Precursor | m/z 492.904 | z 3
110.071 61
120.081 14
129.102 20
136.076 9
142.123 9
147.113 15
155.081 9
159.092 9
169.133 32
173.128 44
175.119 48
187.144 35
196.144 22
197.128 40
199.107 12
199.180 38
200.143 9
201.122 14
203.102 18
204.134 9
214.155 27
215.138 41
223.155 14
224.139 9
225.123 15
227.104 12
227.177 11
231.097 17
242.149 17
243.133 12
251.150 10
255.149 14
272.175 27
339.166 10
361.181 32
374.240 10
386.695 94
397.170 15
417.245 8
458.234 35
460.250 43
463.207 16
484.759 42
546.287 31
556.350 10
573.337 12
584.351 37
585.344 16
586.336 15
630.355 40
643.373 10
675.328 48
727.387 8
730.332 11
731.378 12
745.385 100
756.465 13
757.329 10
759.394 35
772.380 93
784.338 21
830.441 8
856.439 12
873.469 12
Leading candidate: QDSSTEDKKPGER [50%]
Measured neutral mass: 1475.690 Da
Fragment assignments: [(175.119, "y1"), (458.234, "y4"), (361.181, "y3"), (586.336, "y5")]

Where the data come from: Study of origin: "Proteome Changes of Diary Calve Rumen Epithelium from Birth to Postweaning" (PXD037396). The sample under study is from Bos taurus. Conditions of this sample: strain: Holstein; material: rumen epithelium. The protein sample was treated with trypsin for digestion. For these measurements the instrument was Q Exactive HF and fragmentation was done by HCD.